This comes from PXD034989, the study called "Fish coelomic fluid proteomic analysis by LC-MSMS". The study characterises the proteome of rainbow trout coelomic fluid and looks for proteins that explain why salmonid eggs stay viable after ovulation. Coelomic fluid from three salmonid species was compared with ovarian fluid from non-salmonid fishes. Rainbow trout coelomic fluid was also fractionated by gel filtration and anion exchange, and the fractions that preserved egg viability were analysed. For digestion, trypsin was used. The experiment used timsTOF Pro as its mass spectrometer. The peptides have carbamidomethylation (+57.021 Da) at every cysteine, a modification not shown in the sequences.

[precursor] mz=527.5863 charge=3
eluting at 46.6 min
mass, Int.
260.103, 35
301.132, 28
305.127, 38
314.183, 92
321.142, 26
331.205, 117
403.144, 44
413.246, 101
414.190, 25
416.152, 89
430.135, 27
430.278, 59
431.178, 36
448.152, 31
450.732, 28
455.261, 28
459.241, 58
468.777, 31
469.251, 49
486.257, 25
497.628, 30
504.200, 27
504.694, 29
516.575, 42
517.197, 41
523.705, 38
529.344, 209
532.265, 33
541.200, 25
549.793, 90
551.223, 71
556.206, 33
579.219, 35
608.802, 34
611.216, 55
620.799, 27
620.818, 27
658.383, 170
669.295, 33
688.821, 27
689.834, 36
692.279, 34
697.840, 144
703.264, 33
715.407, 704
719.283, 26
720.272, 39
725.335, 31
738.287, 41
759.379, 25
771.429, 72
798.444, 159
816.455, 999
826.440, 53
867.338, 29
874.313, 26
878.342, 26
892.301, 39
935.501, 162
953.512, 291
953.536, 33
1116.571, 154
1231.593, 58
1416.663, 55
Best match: WYDYHTGEVVGVR
Match probability: 99%
PTMs: none; Formula: C73H101N19O21; Monoisotopic mass: 1579.7419 Da; Mass error: -3.1 ppm; Matched intensity: 69%; Bonds covered: 10 of 12; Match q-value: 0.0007; Protein: alpha-glucosidase (LOC113068422, A0A6P6MKX0); Location: 1638-1650; Precursor neutral mass: 1579.737 Da
Ion assignments: 314.183 -> y3-NH3 | 331.205 -> y3 | 413.246 -> y4-NH3 | 416.152 -> internal-DYH | 430.278 -> y4 | 529.344 -> y5 | 549.793 -> y10-H2O++ | 579.219 -> internal-YDYH | 658.383 -> y6 | 688.821 -> y12-H2O++ | 697.840 -> y12++ | 715.407 -> y7 | 798.444 -> y8-H2O | 816.455 -> y8 | 935.501 -> y9-H2O | 953.512 -> y9 | 1116.571 -> y10 | 1231.593 -> y11